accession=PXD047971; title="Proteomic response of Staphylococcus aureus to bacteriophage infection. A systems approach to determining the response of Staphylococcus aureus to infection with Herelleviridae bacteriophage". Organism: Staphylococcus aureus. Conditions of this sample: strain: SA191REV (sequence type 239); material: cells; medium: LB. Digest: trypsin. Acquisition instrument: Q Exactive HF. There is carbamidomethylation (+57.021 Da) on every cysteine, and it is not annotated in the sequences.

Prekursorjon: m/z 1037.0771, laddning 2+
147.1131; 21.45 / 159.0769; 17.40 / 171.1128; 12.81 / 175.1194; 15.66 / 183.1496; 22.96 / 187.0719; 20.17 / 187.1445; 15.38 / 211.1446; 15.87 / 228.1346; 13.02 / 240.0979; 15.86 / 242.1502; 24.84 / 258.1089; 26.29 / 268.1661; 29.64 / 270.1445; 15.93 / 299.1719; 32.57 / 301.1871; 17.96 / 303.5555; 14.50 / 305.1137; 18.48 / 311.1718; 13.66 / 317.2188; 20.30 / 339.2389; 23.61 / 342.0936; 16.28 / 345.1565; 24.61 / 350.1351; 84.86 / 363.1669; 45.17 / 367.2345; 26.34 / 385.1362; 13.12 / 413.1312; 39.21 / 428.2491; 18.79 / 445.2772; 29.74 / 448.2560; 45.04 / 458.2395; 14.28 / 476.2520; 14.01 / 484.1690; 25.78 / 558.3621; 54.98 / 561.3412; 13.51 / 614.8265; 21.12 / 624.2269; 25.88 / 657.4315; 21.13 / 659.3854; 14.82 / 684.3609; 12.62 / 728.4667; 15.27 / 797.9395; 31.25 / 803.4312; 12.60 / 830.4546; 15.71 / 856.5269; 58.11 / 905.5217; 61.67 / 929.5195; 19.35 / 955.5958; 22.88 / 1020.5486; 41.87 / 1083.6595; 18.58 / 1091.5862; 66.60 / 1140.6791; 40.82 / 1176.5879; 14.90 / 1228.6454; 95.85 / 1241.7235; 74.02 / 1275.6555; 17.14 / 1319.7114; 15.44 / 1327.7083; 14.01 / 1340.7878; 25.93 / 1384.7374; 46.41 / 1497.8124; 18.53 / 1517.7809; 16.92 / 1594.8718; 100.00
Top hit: SAFGIEQVTGGAVGAAVLQGIK, 0.90
Formula: C92H153N25O29; Monoisotopic mass: 2072.1266 Da; Precursor mass error: +6.3 ppm; Share of listed intensity explained: 36%; Bond coverage: 15 of 21; Neutral mass: 2072.140 Da
Marked peaks:
- y1, 147.1131
- y3, 317.2188
- y4, 445.2772
- y5, 558.3621
- y6, 657.4315
- y7, 728.4667
- y9, 856.5269
- y10, 955.5958
- y12, 1083.6595
- y13, 1140.6791
- y14, 1241.7235
- y15, 1340.7878
- b2, 159.0769
- b4, 363.1669
- b5, 476.2520
- y4-NH3, 428.2491
- b4-H2O, 345.1565
- b5-H2O, 458.2395
- a5, 448.2560
- internal GAV, 228.1346
- internal AAV, 242.1502
- internal LQG, 299.1719